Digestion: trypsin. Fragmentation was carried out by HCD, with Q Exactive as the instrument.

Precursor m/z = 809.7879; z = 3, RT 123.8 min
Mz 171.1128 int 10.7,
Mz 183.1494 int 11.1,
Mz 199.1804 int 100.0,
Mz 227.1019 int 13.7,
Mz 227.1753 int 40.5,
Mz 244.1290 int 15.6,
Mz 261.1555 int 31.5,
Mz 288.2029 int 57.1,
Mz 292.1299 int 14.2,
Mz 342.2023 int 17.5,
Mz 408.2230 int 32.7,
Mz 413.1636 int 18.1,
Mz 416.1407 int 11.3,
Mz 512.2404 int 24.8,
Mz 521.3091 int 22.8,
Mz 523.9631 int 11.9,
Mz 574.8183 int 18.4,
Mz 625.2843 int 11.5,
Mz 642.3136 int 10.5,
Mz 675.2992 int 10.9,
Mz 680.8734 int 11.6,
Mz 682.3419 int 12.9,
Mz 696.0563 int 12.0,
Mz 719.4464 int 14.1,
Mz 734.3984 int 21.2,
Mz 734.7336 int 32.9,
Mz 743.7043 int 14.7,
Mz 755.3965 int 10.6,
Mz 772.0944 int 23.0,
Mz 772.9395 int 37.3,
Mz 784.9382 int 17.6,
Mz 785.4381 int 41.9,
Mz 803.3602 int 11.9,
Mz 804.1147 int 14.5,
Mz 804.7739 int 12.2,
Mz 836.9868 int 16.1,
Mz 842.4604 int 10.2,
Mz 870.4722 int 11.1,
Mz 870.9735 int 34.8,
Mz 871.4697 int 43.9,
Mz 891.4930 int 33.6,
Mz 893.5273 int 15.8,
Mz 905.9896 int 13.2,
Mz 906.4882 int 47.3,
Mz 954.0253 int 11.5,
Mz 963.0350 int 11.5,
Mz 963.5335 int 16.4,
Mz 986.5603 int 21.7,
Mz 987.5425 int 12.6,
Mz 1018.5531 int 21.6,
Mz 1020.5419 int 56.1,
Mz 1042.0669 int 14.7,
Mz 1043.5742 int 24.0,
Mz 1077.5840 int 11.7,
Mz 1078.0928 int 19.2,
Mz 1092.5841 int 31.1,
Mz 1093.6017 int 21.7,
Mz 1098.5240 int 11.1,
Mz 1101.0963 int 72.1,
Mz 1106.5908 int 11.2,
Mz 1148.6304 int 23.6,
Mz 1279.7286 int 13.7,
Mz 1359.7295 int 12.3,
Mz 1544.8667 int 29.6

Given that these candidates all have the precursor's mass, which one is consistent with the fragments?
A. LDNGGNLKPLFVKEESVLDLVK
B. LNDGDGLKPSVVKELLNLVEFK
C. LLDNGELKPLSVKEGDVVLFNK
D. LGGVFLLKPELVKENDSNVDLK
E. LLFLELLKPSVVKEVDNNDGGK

C. The matched b and y ions number 1 for A, 0 for B, 21 for C, 1 for D and 4 for E.

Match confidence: 0.99
Matched peaks:
m/z 199.1804: a2
m/z 227.1753: b2
m/z 244.1290: y2-NH3
m/z 261.1555: y2
m/z 342.2023: b3
m/z 408.2230: y3
m/z 416.1407: internal DNGE
m/z 521.3091: y4
m/z 574.8183: y10^2
m/z 625.2843: b6-NH3
m/z 642.3136: b6
m/z 696.0563: y19^3
m/z 719.4464: y6
m/z 734.3984: y20^3
m/z 734.7336: y20^3 iso1
m/z 755.3965: b7
m/z 772.0944: y21^3
m/z 772.9395: y14^2
m/z 804.1147: prec-NH3^3
m/z 836.9868: y15^2
m/z 891.4930: y8
m/z 893.5273: y16^2
m/z 954.0253: b18^2
m/z 986.5603: y18^2
m/z 1020.5419: y9
m/z 1043.5742: y19^2
m/z 1092.5841: y20-NH3^2
m/z 1101.0963: y20^2
m/z 1148.6304: y10
m/z 1279.7286: b12
m/z 1544.8667: y14